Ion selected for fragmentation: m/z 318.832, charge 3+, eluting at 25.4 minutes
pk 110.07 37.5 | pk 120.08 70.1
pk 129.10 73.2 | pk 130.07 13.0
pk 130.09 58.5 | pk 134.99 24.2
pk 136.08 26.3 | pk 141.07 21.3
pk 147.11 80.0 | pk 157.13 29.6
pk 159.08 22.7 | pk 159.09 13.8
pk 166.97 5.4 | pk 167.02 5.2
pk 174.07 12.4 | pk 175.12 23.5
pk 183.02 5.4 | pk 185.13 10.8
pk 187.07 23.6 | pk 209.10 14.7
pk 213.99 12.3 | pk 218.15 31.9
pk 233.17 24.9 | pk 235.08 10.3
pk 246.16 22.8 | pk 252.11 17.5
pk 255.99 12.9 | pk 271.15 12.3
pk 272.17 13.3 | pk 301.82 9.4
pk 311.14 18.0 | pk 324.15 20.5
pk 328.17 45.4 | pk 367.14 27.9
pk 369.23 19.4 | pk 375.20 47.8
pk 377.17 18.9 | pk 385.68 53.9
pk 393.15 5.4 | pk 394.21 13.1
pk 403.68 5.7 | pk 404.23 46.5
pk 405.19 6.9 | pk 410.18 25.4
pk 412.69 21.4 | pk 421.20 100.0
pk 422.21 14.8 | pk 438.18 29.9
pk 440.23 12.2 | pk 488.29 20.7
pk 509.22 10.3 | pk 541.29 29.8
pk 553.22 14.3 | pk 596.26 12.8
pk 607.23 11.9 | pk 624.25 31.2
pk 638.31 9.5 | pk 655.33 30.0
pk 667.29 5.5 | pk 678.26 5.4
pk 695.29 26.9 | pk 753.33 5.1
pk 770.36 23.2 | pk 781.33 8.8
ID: LADNHWAK, probability 0.99
PTMs: none
Calculated mass: 953.4719 Da
Cleavages seen: 7 of 7
Protein's organism: Homo sapiens
Precursor neutral mass: 953.474 Da
Order taken from the database: none
Assigned peaks: 110.07 -> imm(H), 129.10 -> y1-H2O+, 130.09 -> y1-NH3+, 147.11 -> y1+, 157.13 -> a2+, 159.08 -> int. AD-CO, 159.09 -> imm(W), 185.13 -> b2+, 187.07 -> int. AD, 218.15 -> y2+, 252.11 -> int. NH, 271.15 -> y4++, 324.15 -> int. HW, 328.17 -> y5++, 367.14 -> int. DNH, 377.17 -> y6-NH3++, 385.68 -> y6++, 404.23 -> y3+, 412.69 -> y7-NH3++, 421.20 -> y7++, 438.18 -> int. ADNH, 509.22 -> int. NHWA, 541.29 -> y4+, 553.22 -> int. DNHW, 638.31 -> y5-NH3+, 655.33 -> y5+, 753.33 -> y6-NH3+, 770.36 -> y6+

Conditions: Sample source (organism): Homo sapiens. Note that fragmentation was by HCD.